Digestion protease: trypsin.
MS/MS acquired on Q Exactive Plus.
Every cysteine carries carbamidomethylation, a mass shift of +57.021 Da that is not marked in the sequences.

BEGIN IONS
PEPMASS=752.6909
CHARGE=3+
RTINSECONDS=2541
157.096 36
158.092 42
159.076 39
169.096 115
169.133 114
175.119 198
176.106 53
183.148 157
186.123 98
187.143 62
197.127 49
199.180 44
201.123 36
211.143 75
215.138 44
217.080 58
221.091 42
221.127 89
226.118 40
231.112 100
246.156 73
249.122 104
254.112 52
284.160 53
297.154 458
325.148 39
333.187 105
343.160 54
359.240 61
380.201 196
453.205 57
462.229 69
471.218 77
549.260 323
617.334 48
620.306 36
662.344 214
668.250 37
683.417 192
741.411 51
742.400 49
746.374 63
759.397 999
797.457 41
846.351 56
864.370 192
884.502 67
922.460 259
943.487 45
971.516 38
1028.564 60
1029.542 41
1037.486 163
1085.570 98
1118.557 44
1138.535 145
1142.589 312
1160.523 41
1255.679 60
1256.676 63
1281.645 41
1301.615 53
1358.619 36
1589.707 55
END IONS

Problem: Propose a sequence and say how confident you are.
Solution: SSPAQPVSGSGYTDYPLSESAR
Chance of being right: 0.90

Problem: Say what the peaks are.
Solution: 158.092 is y1-NH3; 159.076 is int. SA; 169.096 is int. PA; 169.133 is int. PV-CO; 175.119 is y1; 183.148 is int. PL-CO; 197.127 is int. PV; 201.123 is int. LS; 211.143 is int. PL; 217.080 is int. TD; 221.091 is int. GY; 226.118 is int. QP; 246.156 is y2; 254.112 is b3-H2O; 284.160 is int. PVS; 297.154 is int. PAQ; 325.148 is b4-H2O; 333.187 is y3; 343.160 is b4; 380.201 is y7++; 453.205 is b5-H2O; 462.229 is y4; 471.218 is b5; 549.260 is y5; 662.344 is y6; 759.397 is y7; 922.460 is y8; 1037.486 is y9; 1138.535 is y10; 1358.619 is y12; 1589.707 is y15

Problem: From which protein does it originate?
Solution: Dihydrolipoamide acetyltransferase component of pyruvate dehydrogenase complex (DHLTA_1, B7FP61), residues 252 to 273.

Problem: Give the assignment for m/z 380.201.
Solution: It is y7++ at m/z 380.201: the last 7 residues (PLSESAR), charge 2+.